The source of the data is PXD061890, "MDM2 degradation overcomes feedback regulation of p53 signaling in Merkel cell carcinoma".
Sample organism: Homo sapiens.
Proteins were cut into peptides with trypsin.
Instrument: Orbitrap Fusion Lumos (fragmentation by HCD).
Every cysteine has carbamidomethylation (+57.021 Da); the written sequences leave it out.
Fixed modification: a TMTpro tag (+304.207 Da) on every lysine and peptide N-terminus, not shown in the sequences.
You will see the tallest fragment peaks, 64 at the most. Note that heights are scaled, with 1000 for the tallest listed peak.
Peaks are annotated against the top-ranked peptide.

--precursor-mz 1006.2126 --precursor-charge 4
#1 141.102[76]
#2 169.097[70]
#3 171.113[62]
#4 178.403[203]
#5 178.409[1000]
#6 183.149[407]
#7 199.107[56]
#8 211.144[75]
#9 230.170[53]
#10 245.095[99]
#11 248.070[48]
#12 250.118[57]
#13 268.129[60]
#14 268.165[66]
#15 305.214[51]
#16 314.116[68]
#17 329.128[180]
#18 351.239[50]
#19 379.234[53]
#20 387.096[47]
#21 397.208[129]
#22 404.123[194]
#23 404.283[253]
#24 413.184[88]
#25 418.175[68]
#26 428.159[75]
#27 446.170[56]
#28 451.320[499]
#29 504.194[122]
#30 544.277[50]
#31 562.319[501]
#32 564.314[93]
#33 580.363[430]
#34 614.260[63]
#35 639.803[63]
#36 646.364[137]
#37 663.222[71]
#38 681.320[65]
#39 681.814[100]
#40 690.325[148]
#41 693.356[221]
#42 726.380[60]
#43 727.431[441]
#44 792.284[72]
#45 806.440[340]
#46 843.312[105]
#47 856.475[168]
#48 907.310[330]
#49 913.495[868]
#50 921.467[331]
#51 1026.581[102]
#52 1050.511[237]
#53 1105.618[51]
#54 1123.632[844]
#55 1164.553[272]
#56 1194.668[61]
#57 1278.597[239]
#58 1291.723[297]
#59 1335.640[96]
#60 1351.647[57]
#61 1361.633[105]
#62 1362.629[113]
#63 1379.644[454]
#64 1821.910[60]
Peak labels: 913.50 (y5); 1123.63 (y7); 562.32 (y7^2+); 451.32 (y1); 1379.64 (b9); 727.43 (y3); 580.36 (y2); 183.15 (internal-PI-28); 806.44 (b4); 921.47 (b5); 1291.72 (y9); 1164.55 (b7); 404.28 (b1); 1278.60 (b8); 1050.51 (b6); 693.36 (b3); 404.12 (internal-CQD); 329.13 (internal-CPA); 856.48 (y4); 646.36 (y9^2+); 397.21 (internal-PIGE); 504.19 (internal-PM(ox)CV); 1362.63 (b9-17); 1361.63 (b9-18); 1026.58 (y6); 245.10 (internal-PM(ox)); 564.31 (b2); 141.10 (internal-PA-28); 211.14 (internal-PI); 792.28 (internal-PM(ox)CVCQ); 169.10 (internal-PA); 268.17 (internal-PIG); 614.26 (internal-PTSCPA); 171.11 (internal-IG); 1194.67 (y8); 726.38 (y10^2+); 1351.65 (a9); 446.17 (internal-PTSC); 199.11 (internal-TP); 379.23 (internal-PAPI); 305.21 (whole tag); 1105.62 (y7-18); 544.28 (internal-PIGEF); 248.07 (internal-SC)
Candidate: VCELDENNTPM(ox)CVCQDPTSCPAPIGEFEK
Assignment confidence: 0.99
Modifications: oxidation on M11 | Matched intensity: 76% | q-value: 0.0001 | From protein: SPARC (SPARC, P09486) | Protein positions: 82-110